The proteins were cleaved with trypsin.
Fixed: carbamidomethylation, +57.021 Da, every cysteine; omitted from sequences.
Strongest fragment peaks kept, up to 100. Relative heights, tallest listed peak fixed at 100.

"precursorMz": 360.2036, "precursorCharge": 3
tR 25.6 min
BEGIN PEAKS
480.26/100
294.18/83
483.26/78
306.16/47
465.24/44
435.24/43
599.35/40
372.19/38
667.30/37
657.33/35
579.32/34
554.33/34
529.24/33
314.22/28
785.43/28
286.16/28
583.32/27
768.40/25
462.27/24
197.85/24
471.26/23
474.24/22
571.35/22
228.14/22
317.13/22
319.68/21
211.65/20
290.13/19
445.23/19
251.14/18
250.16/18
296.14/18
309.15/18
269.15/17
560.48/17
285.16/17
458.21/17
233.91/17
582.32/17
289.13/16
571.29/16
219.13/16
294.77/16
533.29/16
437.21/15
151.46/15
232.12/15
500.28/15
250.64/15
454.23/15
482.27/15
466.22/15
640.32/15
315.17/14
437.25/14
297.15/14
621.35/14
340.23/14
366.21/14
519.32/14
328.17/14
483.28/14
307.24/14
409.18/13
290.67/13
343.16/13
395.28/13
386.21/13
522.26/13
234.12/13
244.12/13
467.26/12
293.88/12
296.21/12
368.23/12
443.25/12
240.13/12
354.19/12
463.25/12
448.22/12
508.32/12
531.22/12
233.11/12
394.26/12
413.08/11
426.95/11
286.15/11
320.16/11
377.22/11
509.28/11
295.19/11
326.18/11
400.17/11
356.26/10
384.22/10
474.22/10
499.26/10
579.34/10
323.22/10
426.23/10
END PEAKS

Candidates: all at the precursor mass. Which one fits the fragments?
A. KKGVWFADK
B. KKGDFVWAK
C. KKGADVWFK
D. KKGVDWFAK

KKGADVWFK (C). b and y ions matched to peaks: 1 for A, 1 for B, 8 for C and 1 for D.

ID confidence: probable, 90%
Fragment ions:
480.26  y3
294.18  y2
483.26  b5-NH3
599.35  b6
579.32  y4
314.22  b3
785.43  b7
768.40  b7-NH3
571.35  a6
582.32  b6-NH3
232.12  y3-NH3²⁺
500.28  b5
250.64  b5²⁺
482.27  b5-H2O
343.16  internal-GADV
296.21  b3-H2O
368.23  b4-NH3
384.22  b7-H2O²⁺